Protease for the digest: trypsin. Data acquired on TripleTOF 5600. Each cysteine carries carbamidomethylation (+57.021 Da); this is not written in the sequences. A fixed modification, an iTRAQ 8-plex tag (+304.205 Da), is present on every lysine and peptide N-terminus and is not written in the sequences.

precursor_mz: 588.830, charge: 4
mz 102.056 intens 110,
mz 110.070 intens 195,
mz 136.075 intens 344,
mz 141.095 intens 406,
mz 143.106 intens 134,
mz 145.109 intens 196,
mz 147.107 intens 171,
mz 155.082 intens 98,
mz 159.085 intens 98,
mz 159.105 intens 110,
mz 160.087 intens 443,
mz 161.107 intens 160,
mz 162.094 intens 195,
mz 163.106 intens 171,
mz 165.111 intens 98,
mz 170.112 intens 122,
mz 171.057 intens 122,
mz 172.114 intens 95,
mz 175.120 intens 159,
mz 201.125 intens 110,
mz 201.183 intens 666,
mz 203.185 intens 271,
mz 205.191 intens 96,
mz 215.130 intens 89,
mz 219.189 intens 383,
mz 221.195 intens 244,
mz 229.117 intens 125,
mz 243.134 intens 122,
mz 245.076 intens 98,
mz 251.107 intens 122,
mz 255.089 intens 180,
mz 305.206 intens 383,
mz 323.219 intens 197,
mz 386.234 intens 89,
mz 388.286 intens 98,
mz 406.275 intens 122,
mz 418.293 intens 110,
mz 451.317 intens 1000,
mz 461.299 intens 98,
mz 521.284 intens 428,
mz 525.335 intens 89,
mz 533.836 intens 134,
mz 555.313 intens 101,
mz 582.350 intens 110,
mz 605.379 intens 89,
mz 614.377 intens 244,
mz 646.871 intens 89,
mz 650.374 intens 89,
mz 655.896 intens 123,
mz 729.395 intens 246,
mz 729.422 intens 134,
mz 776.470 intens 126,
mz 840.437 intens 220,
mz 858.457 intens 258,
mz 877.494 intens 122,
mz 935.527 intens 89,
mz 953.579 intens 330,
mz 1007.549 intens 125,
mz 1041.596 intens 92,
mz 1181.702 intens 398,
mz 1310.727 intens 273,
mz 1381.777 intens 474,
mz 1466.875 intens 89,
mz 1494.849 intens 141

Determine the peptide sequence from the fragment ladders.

The neutral mass is 2351.291 Da for the 4+ precursor at m/z 588.830.

y ions: C-terminus first, starting mass water plus a proton (19.018):
y1 451.317: +432.299 = K(+304.21)
y2 614.377: +163.060 = Y
y3 729.422: +115.045 = D
y4 858.457: +129.035 = E
Beyond the last y ion, up to the whole peptide (MH+): 1493.84 = an unread stretch

Beginning at a proton (1.007), read the b ions from the N-terminus:
b2 521.284: +520.277 = a gap (could be D + T, or E + S, after taking off the terminal +304.21, in either order)
b3 953.579: +432.295 = K(+304.21)
b5 1181.702: +228.123 = a gap (could be D + L/I, or E + V, in either order)
b6 1310.727: +129.025 = E
b7 1381.777: +71.050 = A
b8 1494.849: +113.072 = L/I

What the steps support is [gap 520.277]K[gap 228.123]EALEDYK; they leave the rest open. Any L could be I.

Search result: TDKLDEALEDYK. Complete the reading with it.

Gap 520.277 -> (itraq8)-TD (520.280)
Gap 228.123 -> LD (228.111)
Peptide mass: 2351.299 Da (calculated).

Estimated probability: 0.99
Explained peaks:
451.317 → y1
614.377 → y2
729.422 → y3
858.457 → y4
521.284 → b2
953.579 → b3
533.836 → b4(2+)
1181.702 → b5
1310.727 → b6
1381.777 → b7
1494.849 → b8
840.437 → y4-H2O
525.335 → b4-NH3(2+)
582.350 → b5-H2O(2+)
646.871 → b6-H2O(2+)
102.056 → imm(E)
136.075 → imm(Y)